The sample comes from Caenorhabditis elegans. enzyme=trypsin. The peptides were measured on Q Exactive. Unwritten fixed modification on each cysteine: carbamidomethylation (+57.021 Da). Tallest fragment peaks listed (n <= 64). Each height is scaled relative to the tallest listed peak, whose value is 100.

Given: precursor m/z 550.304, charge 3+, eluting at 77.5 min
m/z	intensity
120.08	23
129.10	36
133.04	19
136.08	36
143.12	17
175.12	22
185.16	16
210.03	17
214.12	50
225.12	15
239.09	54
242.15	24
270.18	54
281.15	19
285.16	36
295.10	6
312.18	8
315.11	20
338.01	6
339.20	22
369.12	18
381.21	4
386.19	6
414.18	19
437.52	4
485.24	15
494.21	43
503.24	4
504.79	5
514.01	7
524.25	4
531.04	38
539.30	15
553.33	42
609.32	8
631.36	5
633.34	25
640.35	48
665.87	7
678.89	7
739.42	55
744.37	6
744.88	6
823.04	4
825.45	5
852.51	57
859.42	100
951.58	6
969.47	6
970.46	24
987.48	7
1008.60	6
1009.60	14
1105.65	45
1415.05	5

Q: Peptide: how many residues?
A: Residues: 15.

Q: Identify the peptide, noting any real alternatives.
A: VNAVCPGVIVTNIHR (confident, 99%)

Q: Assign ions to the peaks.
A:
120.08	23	unknown
129.10	36	unknown
133.04	19	imm(C(cam))
136.08	36	unknown
143.12	17	unknown
175.12	22	y1+
185.16	16	unknown
210.03	17	unknown
214.12	50	b2+
225.12	15	unknown
239.09	54	unknown
242.15	24	unknown
270.18	54	internal-GVI
281.15	19	unknown
285.16	36	b3+
295.10	6	unknown
312.18	8	y2+
315.11	20	internal-CPG
338.01	6	unknown
339.20	22	unknown
369.12	18	unknown
381.21	4	unknown
386.19	6	unknown
414.18	19	internal-VCPG
437.52	4	unknown
485.24	15	unknown
494.21	43	unknown
503.24	4	unknown
504.79	5	y9++
514.01	7	unknown
524.25	4	unknown
531.04	38	unknown
539.30	15	y4+
553.33	42	y10++
609.32	8	unknown
631.36	5	unknown
633.34	25	y11++
640.35	48	y5+
665.87	7	unknown
678.89	7	unknown
739.42	55	y6+
744.37	6	unknown
744.88	6	unknown
823.04	4	unknown
825.45	5	unknown
852.51	57	y7+
859.42	100	unknown
951.58	6	y8+
969.47	6	unknown
970.46	24	unknown
987.48	7	unknown
1008.60	6	y9+
1009.60	14	unknown
1105.65	45	y10+
1415.05	5	unknown

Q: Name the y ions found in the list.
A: y1, y2, y4, y5, y6, y7, y8, y9, y10 and y11.

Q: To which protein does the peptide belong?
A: DeHydrogenases, Short chain (CELE_Y47G6A.21, Q9BL81), residues 178 to 192.

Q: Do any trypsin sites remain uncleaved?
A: None present.